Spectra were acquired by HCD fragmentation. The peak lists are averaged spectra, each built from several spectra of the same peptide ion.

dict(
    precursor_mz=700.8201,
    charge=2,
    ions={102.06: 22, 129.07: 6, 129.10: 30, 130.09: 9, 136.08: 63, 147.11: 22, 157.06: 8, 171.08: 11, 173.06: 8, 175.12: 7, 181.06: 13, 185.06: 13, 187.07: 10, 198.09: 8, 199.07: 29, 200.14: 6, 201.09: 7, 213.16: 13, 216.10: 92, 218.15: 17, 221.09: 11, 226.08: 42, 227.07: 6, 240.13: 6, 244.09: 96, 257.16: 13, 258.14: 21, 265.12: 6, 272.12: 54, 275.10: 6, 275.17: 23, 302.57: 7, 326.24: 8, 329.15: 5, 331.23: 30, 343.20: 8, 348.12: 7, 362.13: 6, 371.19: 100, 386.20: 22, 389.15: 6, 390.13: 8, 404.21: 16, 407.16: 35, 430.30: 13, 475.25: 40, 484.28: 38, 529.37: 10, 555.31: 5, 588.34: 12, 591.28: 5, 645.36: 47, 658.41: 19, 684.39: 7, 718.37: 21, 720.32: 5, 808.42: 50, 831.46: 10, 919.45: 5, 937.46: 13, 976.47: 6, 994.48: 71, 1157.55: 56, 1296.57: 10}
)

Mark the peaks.
102.06 (imm(E)); 129.10 (y(1)-H2O); 130.09 (y(1)-NH3); 136.08 (imm(Y)); 147.11 (y(1)); 187.07 (int GE); 201.09 (int AE); 216.10 (a(2)); 221.09 (int YG); 226.08 (b(2)-H2O); 227.07 (b(2)-NH3); 244.09 (b(2)); 257.16 (y(2)-H2O); 258.14 (y(2)-NH3); 275.17 (y(2)); 329.15 (int AEQ); 371.19 (int GLAE); 386.20 (y(3)-H2O); 389.15 (b(3)-H2O); 390.13 (b(3)-NH3); 404.21 (y(3)); 407.16 (b(3)); 475.25 (y(4)); 588.34 (y(5)); 645.36 (y(6)); 808.42 (y(7)); 919.45 (y(8)-H2O); 937.46 (y(8)); 976.47 (y(9)-H2O); 994.48 (y(9)); 1157.55 (y(10))

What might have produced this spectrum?
NEYGEYGLAEQK
Confidence: almost certain